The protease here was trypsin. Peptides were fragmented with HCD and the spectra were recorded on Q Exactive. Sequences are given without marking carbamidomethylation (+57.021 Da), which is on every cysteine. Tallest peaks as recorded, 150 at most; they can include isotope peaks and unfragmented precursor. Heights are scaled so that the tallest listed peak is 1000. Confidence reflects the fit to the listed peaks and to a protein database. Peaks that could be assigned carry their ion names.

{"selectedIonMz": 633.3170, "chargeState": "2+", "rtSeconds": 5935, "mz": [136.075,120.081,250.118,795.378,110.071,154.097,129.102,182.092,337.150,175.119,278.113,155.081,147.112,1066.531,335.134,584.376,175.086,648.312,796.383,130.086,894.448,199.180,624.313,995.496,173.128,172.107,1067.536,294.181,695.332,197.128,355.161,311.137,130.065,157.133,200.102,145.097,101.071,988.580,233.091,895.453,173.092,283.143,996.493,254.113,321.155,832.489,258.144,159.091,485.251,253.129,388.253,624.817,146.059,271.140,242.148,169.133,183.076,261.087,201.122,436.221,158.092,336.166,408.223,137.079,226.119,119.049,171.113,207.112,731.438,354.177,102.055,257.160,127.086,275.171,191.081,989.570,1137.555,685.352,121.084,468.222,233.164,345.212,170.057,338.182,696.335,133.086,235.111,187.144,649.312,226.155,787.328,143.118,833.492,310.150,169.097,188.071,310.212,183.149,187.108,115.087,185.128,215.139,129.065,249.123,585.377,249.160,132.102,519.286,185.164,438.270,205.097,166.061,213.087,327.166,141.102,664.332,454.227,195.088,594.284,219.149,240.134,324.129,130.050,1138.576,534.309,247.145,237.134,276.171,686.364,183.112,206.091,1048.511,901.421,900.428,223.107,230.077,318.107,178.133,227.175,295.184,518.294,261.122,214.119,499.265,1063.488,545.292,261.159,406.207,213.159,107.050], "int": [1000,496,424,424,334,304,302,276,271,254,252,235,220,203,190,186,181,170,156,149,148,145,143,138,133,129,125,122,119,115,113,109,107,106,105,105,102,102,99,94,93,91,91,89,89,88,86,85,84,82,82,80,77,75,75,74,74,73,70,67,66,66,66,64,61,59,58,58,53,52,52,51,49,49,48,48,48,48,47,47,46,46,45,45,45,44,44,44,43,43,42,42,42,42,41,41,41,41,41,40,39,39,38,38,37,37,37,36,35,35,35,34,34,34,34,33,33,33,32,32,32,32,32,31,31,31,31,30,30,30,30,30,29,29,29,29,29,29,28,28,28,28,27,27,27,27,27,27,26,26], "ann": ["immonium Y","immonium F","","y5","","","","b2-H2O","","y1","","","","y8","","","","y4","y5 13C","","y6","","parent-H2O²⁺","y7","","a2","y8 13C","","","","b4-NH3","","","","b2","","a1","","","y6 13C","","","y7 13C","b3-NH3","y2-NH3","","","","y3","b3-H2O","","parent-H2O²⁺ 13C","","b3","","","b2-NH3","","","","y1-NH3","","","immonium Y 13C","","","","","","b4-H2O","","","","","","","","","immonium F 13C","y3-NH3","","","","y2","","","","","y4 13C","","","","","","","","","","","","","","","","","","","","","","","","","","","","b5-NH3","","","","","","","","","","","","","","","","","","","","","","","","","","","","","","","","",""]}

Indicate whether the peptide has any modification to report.
No, none to report.

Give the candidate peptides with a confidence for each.
QAATVFYFYR
How sure: confident, 99%
Other possibilities: nothing close

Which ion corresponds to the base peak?
The signal at m/z 136.075 corresponds to immonium Y, namely the immonium ion of tyrosine.